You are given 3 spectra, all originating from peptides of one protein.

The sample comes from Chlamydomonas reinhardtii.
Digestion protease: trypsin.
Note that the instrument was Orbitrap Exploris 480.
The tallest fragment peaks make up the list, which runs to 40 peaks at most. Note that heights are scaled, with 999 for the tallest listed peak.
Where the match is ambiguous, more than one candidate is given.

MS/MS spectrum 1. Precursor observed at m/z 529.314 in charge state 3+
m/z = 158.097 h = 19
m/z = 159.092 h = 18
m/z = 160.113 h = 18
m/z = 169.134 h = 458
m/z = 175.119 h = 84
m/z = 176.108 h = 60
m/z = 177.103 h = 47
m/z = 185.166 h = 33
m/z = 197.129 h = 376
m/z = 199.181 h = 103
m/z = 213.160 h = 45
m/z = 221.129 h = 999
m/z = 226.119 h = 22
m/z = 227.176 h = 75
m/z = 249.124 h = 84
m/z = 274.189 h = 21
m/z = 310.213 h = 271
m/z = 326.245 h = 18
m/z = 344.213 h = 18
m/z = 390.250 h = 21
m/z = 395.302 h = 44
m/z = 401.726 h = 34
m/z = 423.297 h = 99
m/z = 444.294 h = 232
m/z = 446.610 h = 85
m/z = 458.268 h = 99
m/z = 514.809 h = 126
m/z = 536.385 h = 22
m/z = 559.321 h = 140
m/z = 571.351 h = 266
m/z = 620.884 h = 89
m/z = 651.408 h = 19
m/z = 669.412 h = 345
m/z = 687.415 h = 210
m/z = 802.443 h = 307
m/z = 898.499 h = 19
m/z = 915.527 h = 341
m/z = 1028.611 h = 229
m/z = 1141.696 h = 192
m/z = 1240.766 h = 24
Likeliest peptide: TFPVLLLDKDGIVR
Match confidence: 99%
Annotation: internal-PV-CO = 169.134 | y1 = 175.119 | internal-VL-CO = 185.166 | internal-PV = 197.129 | internal-LL-CO = 199.181 | internal-VL = 213.160 | a2 = 221.129 | internal-LL = 227.176 | b2 = 249.124 | y2 = 274.189 | internal-PVL = 310.213 | internal-VLL = 326.245 | y6 2+ = 344.213 | y7 2+ = 401.726 | internal-PVLL = 423.297 | y4 = 444.294 | y12 3+ = 446.610 | y8 2+ = 458.268 | y9 2+ = 514.809 | internal-PVLLL = 536.385 | y5 = 559.321 | y10 2+ = 571.351 | y11 2+ = 620.884 | internal-PVLLLD = 651.408 | y12 2+ = 669.412 | y6 = 687.415 | y7 = 802.443 | y8-NH3 = 898.499 | y8 = 915.527 | y9 = 1028.611 | y10 = 1141.696 | y11 = 1240.766

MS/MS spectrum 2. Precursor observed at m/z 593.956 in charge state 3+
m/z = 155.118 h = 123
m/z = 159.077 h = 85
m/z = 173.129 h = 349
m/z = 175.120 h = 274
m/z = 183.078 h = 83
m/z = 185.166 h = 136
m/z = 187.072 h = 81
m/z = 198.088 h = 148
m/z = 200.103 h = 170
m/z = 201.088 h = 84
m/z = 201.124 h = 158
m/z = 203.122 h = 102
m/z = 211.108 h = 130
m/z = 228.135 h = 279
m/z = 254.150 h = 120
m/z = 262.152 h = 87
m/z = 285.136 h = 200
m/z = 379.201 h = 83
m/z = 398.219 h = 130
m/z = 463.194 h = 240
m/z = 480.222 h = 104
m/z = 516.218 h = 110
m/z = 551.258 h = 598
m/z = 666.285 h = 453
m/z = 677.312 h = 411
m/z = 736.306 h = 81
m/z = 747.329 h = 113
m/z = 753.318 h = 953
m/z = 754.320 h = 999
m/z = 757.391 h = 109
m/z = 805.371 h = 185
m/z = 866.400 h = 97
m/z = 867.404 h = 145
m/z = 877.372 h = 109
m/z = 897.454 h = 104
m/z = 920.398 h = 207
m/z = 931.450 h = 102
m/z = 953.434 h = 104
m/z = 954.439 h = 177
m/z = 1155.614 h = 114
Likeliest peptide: VQASLAEGASLSDAW[Dioxidation]SR
Match confidence: 90%
Annotation: y1 = 175.120 | b2-NH3 = 211.108 | b2 = 228.135 | y2 = 262.152 | y3-NH3 = 463.194 | y3 = 480.222 | y4 = 551.258 | y5 = 666.285 | y6 = 753.318 | y7 = 866.400 | y8 = 953.434

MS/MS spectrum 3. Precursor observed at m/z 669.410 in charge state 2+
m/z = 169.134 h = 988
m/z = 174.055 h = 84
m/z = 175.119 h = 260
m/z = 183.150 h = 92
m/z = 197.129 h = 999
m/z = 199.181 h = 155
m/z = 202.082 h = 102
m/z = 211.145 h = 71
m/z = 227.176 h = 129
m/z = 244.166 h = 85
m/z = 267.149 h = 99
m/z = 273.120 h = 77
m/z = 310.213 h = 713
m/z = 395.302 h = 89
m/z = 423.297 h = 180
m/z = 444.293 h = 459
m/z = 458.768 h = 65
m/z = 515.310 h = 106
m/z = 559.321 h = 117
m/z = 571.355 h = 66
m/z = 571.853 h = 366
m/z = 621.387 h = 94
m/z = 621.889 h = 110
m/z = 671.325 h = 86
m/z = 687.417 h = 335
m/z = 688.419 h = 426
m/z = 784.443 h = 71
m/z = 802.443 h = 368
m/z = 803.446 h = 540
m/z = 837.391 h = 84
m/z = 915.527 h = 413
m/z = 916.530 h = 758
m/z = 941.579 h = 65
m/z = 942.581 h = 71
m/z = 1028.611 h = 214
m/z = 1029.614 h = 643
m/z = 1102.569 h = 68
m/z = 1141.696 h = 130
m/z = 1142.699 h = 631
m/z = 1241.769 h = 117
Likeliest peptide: PVLLLDKDGIVR
Match confidence: 99%
Annotation: a2 = 169.134 | y1 = 175.119 | b2 = 197.129 | internal-LL-CO = 199.181 | internal-LL = 227.176 | b3 = 310.213 | a4 = 395.302 | b4 = 423.297 | y4 = 444.293 | y5 = 559.321 | y10 2+ = 571.355 | y6 = 687.417 | y7 = 802.443 | y8 = 915.527 | y9 = 1028.611 | y10 = 1141.696

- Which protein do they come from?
  Photosystem II CP47 reaction center protein (psbB, P37255).

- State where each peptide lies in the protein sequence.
  VQASLAEGASLSDAWSR (288-304), TFPVLLLDKDGIVR (365-378), PVLLLDKDGIVR (367-378).

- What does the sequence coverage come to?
  Together they cover 31 out of 508 residues (6%).